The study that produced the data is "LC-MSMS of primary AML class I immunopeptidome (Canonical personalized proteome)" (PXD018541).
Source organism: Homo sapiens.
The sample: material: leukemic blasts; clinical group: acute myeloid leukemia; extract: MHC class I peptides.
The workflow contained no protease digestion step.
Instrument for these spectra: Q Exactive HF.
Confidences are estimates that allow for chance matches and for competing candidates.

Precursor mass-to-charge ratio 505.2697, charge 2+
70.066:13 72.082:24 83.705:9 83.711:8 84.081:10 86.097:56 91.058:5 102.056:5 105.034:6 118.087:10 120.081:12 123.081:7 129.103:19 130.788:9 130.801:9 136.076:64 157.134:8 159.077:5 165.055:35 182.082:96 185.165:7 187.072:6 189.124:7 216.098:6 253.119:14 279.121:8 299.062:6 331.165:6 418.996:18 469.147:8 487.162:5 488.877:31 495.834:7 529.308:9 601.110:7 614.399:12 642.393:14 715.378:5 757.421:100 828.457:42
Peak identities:
- b7, 757.421
- y1, 182.082
- immonium Y, 136.076
- immonium L/I, 86.097
- b8, 828.457
- y2, 253.119
- b6, 642.393
- a6, 614.399
- b5, 529.308
- a2, 157.134
- internal DA, 187.072
- internal DA-28, 159.077
Top candidate: ALRTSIDAY
Match probability: 99%
PTMs: none; Molecular formula: C44H72N12O15; Calculated monoisotopic mass: 1008.5240 Da; Precursor mass error: +0.8 ppm; Intensity explained: 59%; Cleavages seen: 4 of 8; Protein's organism: Homo sapiens; Residues whose order the peaks leave open: A1-S5